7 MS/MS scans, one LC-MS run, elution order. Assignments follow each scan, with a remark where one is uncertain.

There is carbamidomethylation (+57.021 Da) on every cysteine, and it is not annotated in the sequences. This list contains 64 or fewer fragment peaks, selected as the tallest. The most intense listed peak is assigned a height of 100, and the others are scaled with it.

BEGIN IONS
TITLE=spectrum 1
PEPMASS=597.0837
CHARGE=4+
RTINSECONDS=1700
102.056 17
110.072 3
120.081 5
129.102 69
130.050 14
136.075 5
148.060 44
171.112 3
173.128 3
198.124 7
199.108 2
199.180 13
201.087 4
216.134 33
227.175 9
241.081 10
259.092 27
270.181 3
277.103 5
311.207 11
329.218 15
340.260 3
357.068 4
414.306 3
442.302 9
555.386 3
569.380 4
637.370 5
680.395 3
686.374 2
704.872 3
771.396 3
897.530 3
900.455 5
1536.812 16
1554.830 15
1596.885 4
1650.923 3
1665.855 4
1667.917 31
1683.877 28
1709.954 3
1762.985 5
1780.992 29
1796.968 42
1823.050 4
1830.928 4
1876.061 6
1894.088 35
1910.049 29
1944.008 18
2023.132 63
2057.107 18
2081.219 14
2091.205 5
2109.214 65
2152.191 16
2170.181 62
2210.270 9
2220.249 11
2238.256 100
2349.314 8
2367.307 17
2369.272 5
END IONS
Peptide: SKLILFPRKPSAPKKGDSSAEE, probability 90%
Peak labels: 148.060 (y1), 277.103 (y2), 1683.877 (y16), 1830.928 (y17), 1944.008 (y18), 2057.107 (y19), 686.374 (y19³⁺), 2170.181 (y20), 216.134 (b2), 329.218 (b3), 442.302 (b4), 555.386 (b5), 2109.214 (b20), 2238.256 (b21), 130.050 (y1-H2O), 259.092 (y2-H2O), 1665.855 (y16-H2O), 2152.191 (y20-H2O), 198.124 (b2-H2O), 199.108 (b2-NH3), 311.207 (b3-H2O), 2091.205 (b20-H2O), 2220.249 (b21-H2O), 414.306 (a4), 2081.219 (a20), 2210.270 (a21), 199.180 (internal-LI-CO), 201.087 (internal-AE), 227.175 (internal-LI), 340.260 (internal-LIL), 102.056 (imm(E)), 120.081 (imm(F))

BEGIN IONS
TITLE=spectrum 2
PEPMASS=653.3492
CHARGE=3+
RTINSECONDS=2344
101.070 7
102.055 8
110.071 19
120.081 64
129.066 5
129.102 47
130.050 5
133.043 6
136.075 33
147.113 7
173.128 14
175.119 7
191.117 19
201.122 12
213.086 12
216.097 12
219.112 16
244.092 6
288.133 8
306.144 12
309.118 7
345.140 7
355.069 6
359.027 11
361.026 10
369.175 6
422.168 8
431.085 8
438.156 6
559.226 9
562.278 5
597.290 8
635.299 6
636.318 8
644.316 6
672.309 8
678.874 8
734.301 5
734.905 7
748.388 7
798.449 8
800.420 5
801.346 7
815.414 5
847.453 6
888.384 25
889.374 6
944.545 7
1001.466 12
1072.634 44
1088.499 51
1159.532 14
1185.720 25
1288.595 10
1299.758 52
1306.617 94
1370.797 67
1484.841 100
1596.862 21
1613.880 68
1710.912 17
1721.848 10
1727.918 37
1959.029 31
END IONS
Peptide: (+42.01)-STNENANLPAARLNRFK, probability 90%
Peak labels: 147.113 (y1), 1072.634 (y9), 1185.720 (y10), 1299.758 (y11), 1370.797 (y12), 1484.841 (y13), 1613.880 (y14), 1727.918 (y15), 130.050 (b1), 345.140 (b3), 129.102 (y1-H2O), 1596.862 (y14-NH3), 798.449 (y14-H2O²⁺), 1710.912 (y15-NH3), 213.086 (b2-H2O), 102.055 (a1), 216.097 (internal-TN), 244.092 (internal-NE), 120.081 (imm(F))

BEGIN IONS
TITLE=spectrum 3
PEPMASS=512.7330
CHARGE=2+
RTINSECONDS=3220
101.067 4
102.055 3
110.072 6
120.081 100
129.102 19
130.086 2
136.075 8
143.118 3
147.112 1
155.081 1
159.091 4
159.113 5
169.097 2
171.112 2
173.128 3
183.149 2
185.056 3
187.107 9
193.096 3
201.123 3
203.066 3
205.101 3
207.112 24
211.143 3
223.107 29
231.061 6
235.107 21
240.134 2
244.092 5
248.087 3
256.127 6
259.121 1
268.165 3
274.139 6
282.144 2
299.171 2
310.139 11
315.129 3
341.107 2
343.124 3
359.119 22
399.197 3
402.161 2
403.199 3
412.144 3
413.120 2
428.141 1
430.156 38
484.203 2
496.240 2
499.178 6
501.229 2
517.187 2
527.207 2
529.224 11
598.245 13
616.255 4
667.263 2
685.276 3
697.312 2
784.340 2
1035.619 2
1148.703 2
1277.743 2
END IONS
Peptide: DDQAVSVSFG, probability 98%
Peak labels: 223.107 (y2), 310.139 (y3), 496.240 (y5), 231.061 (b2), 359.119 (b3), 430.156 (b4), 529.224 (b5), 616.255 (b6), 341.107 (b3-H2O), 412.144 (b4-H2O), 598.245 (b6-H2O), 697.312 (b7-H2O), 784.340 (b8-H2O), 203.066 (a2), 402.161 (a4), 501.229 (a5), 143.118 (internal-AV-CO), 159.113 (internal-VS-CO), 169.097 (internal-VS-H2O), 171.112 (internal-AV), 187.107 (internal-VS), 207.112 (internal-SF-CO), 235.107 (internal-SF), 244.092 (internal-DQ), 256.127 (internal-SVS-H2O), 274.139 (internal-SVS), 299.171 (internal-QAV), 315.129 (internal-DQA), 120.081 (imm(F))

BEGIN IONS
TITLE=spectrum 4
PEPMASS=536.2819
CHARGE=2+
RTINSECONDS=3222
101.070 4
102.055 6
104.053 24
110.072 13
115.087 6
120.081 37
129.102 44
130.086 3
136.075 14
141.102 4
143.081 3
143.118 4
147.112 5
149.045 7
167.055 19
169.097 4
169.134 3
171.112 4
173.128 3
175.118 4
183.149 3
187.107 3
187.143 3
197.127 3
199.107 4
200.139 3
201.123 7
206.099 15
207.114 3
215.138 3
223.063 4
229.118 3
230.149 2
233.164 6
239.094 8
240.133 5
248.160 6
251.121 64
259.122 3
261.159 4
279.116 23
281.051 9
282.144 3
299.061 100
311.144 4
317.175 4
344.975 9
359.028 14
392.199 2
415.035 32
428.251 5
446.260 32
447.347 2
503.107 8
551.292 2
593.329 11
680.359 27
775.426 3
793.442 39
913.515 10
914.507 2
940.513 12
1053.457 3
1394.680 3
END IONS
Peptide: MFLSFPTTK, probability 99%
Peak labels: 147.112 (y1), 248.160 (y2), 446.260 (y4), 593.329 (y5), 680.359 (y6), 793.442 (y7), 940.513 (y8), 279.116 (b2), 392.199 (b3), 129.102 (y1-H2O), 130.086 (y1-NH3), 230.149 (y2-H2O), 428.251 (y4-H2O), 775.426 (y7-H2O), 251.121 (a2), 171.112 (internal-PT-CO), 173.128 (internal-LS-CO), 199.107 (internal-PT), 201.123 (internal-LS), 233.164 (internal-FL-CO), 261.159 (internal-FL), 104.053 (imm(M)), 120.081 (imm(F))

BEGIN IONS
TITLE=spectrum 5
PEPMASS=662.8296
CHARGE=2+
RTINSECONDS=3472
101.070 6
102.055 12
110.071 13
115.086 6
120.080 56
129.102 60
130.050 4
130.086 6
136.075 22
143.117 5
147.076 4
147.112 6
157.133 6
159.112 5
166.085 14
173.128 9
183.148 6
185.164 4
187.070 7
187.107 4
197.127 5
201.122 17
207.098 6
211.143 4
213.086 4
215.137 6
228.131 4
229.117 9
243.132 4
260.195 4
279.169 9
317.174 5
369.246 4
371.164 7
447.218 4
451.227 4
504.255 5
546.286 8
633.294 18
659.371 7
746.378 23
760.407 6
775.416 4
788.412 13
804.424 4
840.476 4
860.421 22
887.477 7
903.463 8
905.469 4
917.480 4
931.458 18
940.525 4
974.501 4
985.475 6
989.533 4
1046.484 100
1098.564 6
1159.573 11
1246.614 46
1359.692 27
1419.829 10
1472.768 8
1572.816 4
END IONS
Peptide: ARFEELNADLF, probability 98%
Peak labels: 166.085 (y1), 279.169 (y2), 504.255 (b4), 633.294 (b5), 746.378 (b6), 860.421 (b7), 931.458 (b8), 1046.484 (b9), 1159.573 (b10), 447.218 (y4-H2O), 903.463 (a8), 102.055 (imm(E)), 120.080 (imm(F))

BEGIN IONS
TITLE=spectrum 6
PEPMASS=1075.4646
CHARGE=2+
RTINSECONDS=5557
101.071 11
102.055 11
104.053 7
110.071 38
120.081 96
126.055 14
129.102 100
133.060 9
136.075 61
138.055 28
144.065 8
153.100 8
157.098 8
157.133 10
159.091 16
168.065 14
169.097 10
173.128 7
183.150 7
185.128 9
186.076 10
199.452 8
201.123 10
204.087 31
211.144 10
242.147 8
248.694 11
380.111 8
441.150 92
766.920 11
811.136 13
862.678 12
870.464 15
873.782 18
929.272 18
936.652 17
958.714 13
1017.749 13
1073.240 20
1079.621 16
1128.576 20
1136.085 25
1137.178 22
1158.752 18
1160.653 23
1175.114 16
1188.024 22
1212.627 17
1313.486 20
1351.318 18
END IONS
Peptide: unassigned

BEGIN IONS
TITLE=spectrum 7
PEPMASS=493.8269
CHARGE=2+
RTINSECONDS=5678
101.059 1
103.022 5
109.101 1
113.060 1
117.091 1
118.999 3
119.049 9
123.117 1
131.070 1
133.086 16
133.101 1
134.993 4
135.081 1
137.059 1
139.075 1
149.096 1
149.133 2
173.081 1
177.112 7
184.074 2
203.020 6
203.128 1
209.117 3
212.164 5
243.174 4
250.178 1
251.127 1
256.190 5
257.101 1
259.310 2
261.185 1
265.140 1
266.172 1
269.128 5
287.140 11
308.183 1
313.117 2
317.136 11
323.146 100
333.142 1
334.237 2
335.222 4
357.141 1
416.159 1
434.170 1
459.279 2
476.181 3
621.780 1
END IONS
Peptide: not identified

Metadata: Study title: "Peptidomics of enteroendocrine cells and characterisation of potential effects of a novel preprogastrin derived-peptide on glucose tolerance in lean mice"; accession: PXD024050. Sample organism: Mus musculus. Proteolytic digestion was not part of the sample preparation. Spectrometer: Q Exactive.